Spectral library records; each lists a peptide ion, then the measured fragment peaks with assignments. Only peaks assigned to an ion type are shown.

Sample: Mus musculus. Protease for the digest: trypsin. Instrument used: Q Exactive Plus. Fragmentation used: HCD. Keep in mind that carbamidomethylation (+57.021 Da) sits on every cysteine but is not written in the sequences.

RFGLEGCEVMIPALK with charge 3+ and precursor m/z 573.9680
- 120.08 (578) "immonium F"
- 129.10 (97) "y1-18"
- 133.04 (118) "immonium C(cam)"
- 141.10 (68) "internal PA-28"
- 147.11 (86) "y1"
- 169.10 (240) "internal PA"
- 260.20 (173) "y2"
- 282.18 (269) "internal IPA"
- 428.29 (999) "y4"
- 446.29 (65) "a4"
- 474.28 (237) "b4"
- 541.37 (195) "y5"
- 603.32 (343) "b5"
- 632.35 (74) "a6"
- 660.34 (280) "b6"
- 672.41 (352) "y6"
- 771.48 (147) "y7"
- 792.38 (101) "a7"
- 820.38 (175) "b7"
- 921.42 (233) "a8"
- 949.42 (444) "b8"
- 1048.49 (82) "b9"
Estimated probability: 99%

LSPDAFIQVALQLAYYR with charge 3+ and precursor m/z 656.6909
- 136.08 (614) "immonium Y"
- 157.13 (291) "internal AL-28"
- 173.13 (295) "a2"
- 175.12 (383) "y1"
- 185.13 (299) "internal AL"
- 201.12 (395) "b2"
- 213.09 (206) "internal PD"
- 228.13 (165) "internal QV"
- 242.15 (323) "internal IQ"
- 284.12 (327) "internal PDA"
- 338.18 (184) "y2"
- 431.19 (264) "internal PDAF"
- 501.25 (371) "y3"
- 544.28 (250) "internal PDAFI"
- 572.28 (999) "y4"
- 631.31 (213) "b6"
- 672.33 (458) "internal PDAFIQ"
- 685.37 (800) "y5"
- 796.41 (212) "y6-17"
- 813.43 (827) "y6"
- 926.51 (593) "y7"
- 997.55 (528) "y8"
- 1096.62 (289) "y9"
Estimated probability: 99%

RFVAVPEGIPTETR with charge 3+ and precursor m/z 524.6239
- 120.08 (333) "immonium F"
- 158.09 (101) "y1-17"
- 175.12 (813) "y1"
- 199.11 (110) "internal PT"
- 227.10 (144) "internal PE"
- 276.17 (278) "y2"
- 284.12 (245) "internal PEG"
- 302.16 (224) "y5^2+"
- 405.21 (128) "y3"
- 474.28 (162) "b4"
- 506.26 (245) "y4"
- 545.36 (256) "a5"
- 573.35 (451) "b5"
- 603.31 (999) "y5"
- 773.41 (132) "y7"
- 799.44 (82) "b7"
- 828.47 (109) "a8"
- 856.47 (583) "b8"
Estimated probability: 99%